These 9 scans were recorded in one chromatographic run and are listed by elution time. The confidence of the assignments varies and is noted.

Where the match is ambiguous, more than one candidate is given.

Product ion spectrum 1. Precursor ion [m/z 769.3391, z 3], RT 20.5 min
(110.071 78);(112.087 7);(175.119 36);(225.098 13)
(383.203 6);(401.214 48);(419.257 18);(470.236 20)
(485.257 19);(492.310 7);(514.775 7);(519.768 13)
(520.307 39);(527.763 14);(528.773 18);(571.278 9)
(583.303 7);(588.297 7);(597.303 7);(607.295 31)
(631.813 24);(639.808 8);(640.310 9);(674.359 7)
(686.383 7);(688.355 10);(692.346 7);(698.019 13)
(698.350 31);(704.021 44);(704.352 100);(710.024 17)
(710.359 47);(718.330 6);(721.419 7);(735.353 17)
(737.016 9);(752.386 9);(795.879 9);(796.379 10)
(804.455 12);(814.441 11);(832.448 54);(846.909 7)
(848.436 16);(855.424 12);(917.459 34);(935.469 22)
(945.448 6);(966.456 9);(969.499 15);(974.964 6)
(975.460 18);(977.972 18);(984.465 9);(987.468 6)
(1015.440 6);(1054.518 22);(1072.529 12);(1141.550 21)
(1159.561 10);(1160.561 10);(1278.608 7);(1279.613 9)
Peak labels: 175.12: y1 +R, 401.21: y3 +PE, 419.26: b1 +(tmtpro)-N, 520.31: b2 +T, 832.45: b5 +PSQ, 969.50: b6 +H, 485.26: b6++, 383.20: y3-H2O, 470.24: y4-H3PO4, 607.30: y5-H3PO4, 735.35: y6-H3PO4, 848.44: y7-H3PO4, 935.47: y8-H3PO4, 1015.44: y8-H2O, 1072.53: y9-H3PO4, 686.38: b4-H2O, 814.44: b5-H2O, 519.77: b7-H3PO4++, 588.30: b8-H3PO4++, 631.81: b9-H3PO4++, 688.36: b10-H3PO4++, 752.39: b11-H3PO4++, 492.31: a2, 804.46: a5, 225.10: int HS, 110.07: Imm-H, 112.09: Imm-R-NH3
Best hit: (tmtpro)-NTPSQHS(ph)HSIQHS(ph)PER
Estimated probability: 0.98
Other candidates: -

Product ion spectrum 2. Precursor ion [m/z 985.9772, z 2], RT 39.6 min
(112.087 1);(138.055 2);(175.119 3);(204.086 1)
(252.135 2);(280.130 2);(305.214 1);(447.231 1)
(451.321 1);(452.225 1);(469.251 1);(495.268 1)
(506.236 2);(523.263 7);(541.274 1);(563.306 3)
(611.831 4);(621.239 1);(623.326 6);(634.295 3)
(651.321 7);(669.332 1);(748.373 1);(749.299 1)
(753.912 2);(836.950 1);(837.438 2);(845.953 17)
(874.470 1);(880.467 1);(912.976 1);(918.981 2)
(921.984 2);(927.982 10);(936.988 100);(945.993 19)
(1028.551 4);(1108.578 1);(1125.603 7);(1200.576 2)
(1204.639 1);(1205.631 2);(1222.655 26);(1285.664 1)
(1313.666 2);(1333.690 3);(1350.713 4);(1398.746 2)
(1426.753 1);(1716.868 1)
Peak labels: 175.12: y1 +R, 447.23: y4 +QGS, 874.47: y9, 1028.55: y11 +PG, 1125.60: y12 +P, 563.31: y12++, 1222.66: y13 +P, 611.83: y13++, 1350.71: y14 +Q, 753.91: y15++ +R, 845.95: y17++ +PS, 621.24: b5, 749.30: b6 +Q, 1108.58: y12-NH3, 1204.64: y13-H2O, 1205.63: y13-NH3, 1333.69: y14-NH3, 836.95: y17-H2O++, 837.44: y17-NH3++, 880.47: y18-H3PO4++, 280.13: b3-H3PO4, 523.26: b5-H3PO4, 651.32: b6-H3PO4, 748.37: b7-H3PO4, 1200.58: b13-H3PO4, 1313.67: b14-H3PO4, 1426.75: b15-H3PO4, 936.99: p-H3PO4++, 252.14: int PPG, 469.25: int PSRQ, 112.09: Imm-R-NH3
Best hit: (ac)-AS(ph)PSRQPPPGGSGLLQGSR
Estimated probability: 0.95
Other candidates: -

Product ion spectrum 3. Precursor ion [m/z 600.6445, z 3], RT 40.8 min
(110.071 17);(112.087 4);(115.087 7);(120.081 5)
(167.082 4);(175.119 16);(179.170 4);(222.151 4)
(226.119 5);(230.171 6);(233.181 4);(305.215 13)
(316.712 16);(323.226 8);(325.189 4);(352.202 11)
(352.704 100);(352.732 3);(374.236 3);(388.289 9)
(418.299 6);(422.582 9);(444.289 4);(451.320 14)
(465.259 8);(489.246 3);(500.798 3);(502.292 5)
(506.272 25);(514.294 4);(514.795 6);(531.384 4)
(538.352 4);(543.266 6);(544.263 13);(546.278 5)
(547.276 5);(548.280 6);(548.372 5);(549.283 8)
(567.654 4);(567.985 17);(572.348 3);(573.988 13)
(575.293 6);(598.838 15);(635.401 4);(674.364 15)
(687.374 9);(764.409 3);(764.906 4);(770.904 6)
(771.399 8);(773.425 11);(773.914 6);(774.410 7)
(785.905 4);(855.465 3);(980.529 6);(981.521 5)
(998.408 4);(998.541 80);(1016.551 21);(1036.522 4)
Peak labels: 175.12: y1 +R, 506.27: y4 +PFS, 352.70: b3++ +(tmtpro)-RQD, 465.26: b5++ +PQ, 514.80: b6++ +V, 489.25: y4-NH3, 575.29: y5-H3PO4, 674.36: y6-H3PO4, 773.43: y7-H3PO4, 998.54: y9-H3PO4, 572.35: b2-NH3, 687.37: b3-NH3, 598.84: b8-H3PO4++, 764.41: b11-H3PO4++, 567.99: p-H3PO4+++, 226.12: int PQ, 325.19: int PQV, 112.09: Imm-R-NH3, 120.08: Imm-F, 305.22: tag ion, 764.91: b11-H3PO4++ M+1
Best hit: (tmtpro)-RQDPQVVS(ph)PFSR
Estimated probability: 0.99
Other candidates: -

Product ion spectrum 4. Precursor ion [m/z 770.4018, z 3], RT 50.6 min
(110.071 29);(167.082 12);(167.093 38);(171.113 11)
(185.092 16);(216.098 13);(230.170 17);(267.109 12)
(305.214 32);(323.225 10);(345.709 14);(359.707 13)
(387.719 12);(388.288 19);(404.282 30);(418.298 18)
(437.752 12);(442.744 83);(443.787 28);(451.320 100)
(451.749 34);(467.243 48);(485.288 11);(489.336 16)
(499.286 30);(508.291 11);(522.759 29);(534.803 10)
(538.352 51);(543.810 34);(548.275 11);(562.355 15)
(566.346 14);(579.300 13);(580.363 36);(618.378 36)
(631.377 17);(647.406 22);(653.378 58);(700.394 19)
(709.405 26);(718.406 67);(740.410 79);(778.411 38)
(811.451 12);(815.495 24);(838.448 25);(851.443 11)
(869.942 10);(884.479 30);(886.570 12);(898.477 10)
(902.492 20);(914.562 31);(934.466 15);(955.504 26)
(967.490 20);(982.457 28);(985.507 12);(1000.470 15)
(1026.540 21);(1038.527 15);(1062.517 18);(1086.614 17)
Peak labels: 451.32: y1 +K(tmtpro), 538.35: y2 +S, 653.38: y3 +D, 740.41: y4 +S, 955.50: y6 +SQ, 1026.54: y7 +A, 404.28: b1 +(tmtpro)-V, 562.36: b3 +SA, 1000.47: b7, 851.44: y5-NH3, 631.38: b4-H2O, 718.41: b5-H3PO4, 902.49: b7-H3PO4, 982.46: b7-H2O, 1086.61: b9-H3PO4, 305.21: tag ion
Best hit: (tmtpro)-VSASS(ph)PSLAVASQSDSK(tmtpro)
Estimated probability: 0.55
Other candidates: (tmtpro)-VSAS(ph)SPSLAVASQSDSK(tmtpro) (0.40)
The doubt is over which residue is modified.

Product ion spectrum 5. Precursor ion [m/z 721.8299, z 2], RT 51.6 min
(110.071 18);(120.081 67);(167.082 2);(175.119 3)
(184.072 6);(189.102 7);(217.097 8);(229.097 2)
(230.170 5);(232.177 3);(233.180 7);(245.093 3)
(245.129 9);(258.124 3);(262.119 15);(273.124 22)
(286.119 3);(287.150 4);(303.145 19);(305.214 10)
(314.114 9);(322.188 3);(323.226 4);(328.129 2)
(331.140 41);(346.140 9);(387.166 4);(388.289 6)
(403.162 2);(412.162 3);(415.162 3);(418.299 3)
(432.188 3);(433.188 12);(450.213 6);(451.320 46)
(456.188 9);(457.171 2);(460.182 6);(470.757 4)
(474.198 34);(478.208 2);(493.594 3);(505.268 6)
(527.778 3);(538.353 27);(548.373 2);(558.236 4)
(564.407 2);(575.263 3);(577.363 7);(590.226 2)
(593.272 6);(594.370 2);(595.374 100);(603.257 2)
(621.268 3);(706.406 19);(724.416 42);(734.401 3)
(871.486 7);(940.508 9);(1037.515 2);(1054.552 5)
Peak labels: 451.32: y1 +K(tmtpro), 538.35: y2 +S, 595.37: y3 +G, 724.42: y4 +E, 871.49: y5 +F, 577.36: y3-H2O, 706.41: y4-H2O, 940.51: y6-H3PO4, 470.76: y6-H3PO4++, 1054.55: y7-H3PO4, 527.78: y7-H3PO4++, 273.12: b2-H2O, 387.17: b3-H2O, 474.20: b4-H3PO4, 621.27: b5-H3PO4, 262.12: int FN, 120.08: Imm-F, 305.21: tag ion
Best hit: (ac)-TFNS(ph)FEGSK(tmtpro)
Estimated probability: 0.99
Other candidates: -

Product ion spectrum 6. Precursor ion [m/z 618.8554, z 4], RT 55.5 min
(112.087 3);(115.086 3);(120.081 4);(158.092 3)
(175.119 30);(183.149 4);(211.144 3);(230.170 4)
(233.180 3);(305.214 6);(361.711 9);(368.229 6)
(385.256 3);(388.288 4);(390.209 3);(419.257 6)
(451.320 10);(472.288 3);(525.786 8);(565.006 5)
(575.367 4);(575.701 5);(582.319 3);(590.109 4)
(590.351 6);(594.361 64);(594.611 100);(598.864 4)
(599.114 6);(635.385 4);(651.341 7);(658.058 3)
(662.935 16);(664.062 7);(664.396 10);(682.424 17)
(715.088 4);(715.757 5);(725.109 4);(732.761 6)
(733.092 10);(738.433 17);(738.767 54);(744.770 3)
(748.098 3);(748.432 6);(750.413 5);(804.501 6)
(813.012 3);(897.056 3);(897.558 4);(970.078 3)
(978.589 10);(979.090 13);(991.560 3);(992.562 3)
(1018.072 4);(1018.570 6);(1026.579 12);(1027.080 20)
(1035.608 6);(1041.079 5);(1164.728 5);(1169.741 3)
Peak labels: 175.12: y1 +R, 385.26: y3 +PL, 472.29: y4 +S, 682.42: y6 +PL, 662.94: y9++ +PLK(tmtpro), 813.01: y12++ +GSR, 575.37: y13+++ +V, 419.26: b1 +(tmtpro)-N, 582.32: b2 +Y, 158.09: y1-NH3, 368.23: y3-NH3, 804.50: y12-NH3++, 897.06: y14-H3PO4++, 978.59: y15-H3PO4++, 1018.57: y15-H2O++, 651.34: b3-H3PO4, 750.41: b4-H3PO4, 525.79: b7-H3PO4++, 594.36: p-H3PO4++++, 112.09: Imm-R-NH3, 305.21: tag ion, 575.70: y13+++ M+1, 594.61: p-H3PO4++++ M+1, 897.56: y14-H3PO4++ M+1, 979.09: y15-H3PO4++ M+1
Best hit: (tmtpro)-NYS(ph)VGSRPLK(tmtpro)PLSPLR
Estimated probability: 0.98
Other candidates: -

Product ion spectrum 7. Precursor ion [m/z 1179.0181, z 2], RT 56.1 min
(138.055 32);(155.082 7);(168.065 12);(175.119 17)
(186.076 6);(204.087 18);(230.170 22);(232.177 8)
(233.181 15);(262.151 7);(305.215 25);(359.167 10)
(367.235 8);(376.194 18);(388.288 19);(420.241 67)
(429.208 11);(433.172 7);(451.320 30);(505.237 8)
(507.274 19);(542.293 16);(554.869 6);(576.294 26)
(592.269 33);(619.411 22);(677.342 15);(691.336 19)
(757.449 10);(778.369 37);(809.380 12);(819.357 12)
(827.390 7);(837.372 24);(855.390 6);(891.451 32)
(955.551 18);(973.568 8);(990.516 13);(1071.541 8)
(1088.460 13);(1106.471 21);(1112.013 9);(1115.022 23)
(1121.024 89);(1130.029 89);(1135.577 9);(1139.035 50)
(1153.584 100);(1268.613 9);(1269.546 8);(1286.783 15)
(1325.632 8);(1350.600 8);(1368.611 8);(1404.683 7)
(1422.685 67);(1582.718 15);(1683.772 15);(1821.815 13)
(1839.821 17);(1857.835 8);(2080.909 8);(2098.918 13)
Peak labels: 175.12: y1 +R, 262.15: y2 +S, 376.19: y3 +N, 505.24: y4 +E, 592.27: y5 +S, 691.34: y6 +V, 778.37: y7 +S, 891.45: y8 +L, 990.52: y9 +V, 1153.58: y10 +Y, 1268.61: y11 +D, 1325.63: y12 +G, 1422.69: y13 +P, 1582.72: y14 +C(cam), 1683.77: y15 +T, 420.24: b1 +(tmtpro)-D, 507.27: b2 +S, 359.17: y3-NH3, 1135.58: y10-H2O, 1404.68: y13-H2O, 1839.82: y17-H3PO4, 576.29: b3-H3PO4, 677.34: b4-H3PO4, 837.37: b5-H3PO4, 1106.47: b8-H3PO4, 1269.55: b9-H3PO4, 1368.61: b10-H3PO4, 1130.03: p-H3PO4++, 155.08: int PG, 433.17: int PGDY, 305.22: tag ion
Best hit: (tmtpro)-DSS(ph)TC(cam)PGDYVLSVSENSR
Estimated probability: 0.85
Other candidates: (tmtpro)-DSST(ph)C(cam)PGDYVLSVSENSR (0.10)
The doubt is over which residue is modified.

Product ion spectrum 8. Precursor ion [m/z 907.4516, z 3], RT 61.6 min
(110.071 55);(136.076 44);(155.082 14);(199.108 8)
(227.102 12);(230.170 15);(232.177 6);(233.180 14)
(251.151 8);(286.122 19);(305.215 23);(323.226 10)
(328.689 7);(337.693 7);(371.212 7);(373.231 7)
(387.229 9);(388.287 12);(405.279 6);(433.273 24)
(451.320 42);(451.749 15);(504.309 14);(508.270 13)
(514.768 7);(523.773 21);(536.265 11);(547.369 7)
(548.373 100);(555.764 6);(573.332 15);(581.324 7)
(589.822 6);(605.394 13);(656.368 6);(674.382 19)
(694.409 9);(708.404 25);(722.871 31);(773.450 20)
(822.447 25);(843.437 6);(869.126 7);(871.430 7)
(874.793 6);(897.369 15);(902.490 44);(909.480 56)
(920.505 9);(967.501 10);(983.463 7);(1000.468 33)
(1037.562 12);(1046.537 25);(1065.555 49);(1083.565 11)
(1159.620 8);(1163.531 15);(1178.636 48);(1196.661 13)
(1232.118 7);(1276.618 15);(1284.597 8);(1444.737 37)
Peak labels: 451.32: y1 +K(tmtpro), 548.37: y2 +P, 708.40: y3 +C(cam), 822.45: y4 +N, 909.48: y5 +S, 1046.54: y6 +H, 523.77: y6++, 1159.62: y7 +L, 1444.74: y10 +PGM, 722.87: y10++, 433.27: b1 +(tmtpro)-Q, 504.31: b2 +A, 871.43: b5 +S(ph)TV, 1000.47: b6 +E, 1163.53: b7 +Y, 1276.62: b8 +L, 514.77: y6-H2O++, 573.33: b3-H3PO4, 674.38: b4-H3PO4, 773.45: b5-H3PO4, 902.49: b6-H3PO4, 1065.56: b7-H3PO4, 1178.64: b8-H3PO4, 405.28: a1, 874.79: p-H3PO4+++, 155.08: int PG, 251.15: int LH, 286.12: int PGM, 536.27: int PGMLH, 110.07: Imm-H, 136.08: Imm-Y, 305.22: tag ion
Best hit: (tmtpro)-QAS(ph)TVEYLPGMLHSNC(cam)PK(tmtpro)
Estimated probability: 0.95
Other candidates: (tmtpro)-QAST(ph)VEYLPGMLHSNC(cam)PK(tmtpro) (0.05)
The doubt is over which residue is modified.

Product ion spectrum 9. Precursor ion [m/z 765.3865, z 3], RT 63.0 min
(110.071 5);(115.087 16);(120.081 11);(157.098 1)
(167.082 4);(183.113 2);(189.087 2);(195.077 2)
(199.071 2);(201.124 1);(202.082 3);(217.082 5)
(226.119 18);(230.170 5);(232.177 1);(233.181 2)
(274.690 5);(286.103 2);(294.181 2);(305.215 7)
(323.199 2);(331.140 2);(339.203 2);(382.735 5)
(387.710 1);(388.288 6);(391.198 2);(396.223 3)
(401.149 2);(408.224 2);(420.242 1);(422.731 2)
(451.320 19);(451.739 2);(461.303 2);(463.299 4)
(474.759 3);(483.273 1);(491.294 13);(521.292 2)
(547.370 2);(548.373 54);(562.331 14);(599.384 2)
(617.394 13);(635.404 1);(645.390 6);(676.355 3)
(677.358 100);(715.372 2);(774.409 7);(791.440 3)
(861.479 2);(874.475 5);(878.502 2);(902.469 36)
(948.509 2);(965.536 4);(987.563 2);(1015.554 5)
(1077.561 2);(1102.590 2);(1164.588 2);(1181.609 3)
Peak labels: 451.32: y1 +K(tmtpro), 548.37: y2 +P, 274.69: y2++, 715.37: y3 +S(ph), 491.29: b1 +(tmtpro)-W, 562.33: b2 +A, 677.36: b3 +D, 774.41: b4 +P, 902.47: b5 +Q, 1015.55: b6 +I, 1102.59: b7 +S, 617.39: y3-H3PO4, 382.74: y4-H3PO4++, 878.50: y5-H3PO4, 965.54: y6-H3PO4, 483.27: y6-H3PO4++, 1181.61: y8-H3PO4, 463.30: a1, 874.48: a5, 987.56: a6, 183.11: int IS-H2O, 189.09: int SE-CO, 199.07: int SE-H2O, 201.12: int IS, 202.08: int SN, 217.08: int SE, 226.12: int PQ, 339.20: int PQI, 120.08: Imm-F, 305.22: tag ion
Best hit: (tmtpro)-WADPQISESNFS(ph)PK(tmtpro)
Estimated probability: 0.99
Other candidates: -

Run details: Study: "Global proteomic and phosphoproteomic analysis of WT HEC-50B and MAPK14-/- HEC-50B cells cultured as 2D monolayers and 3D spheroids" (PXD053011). Organism of origin: Homo sapiens. Proteolytic enzyme: trypsin. Setup: Orbitrap Exploris 480, HCD.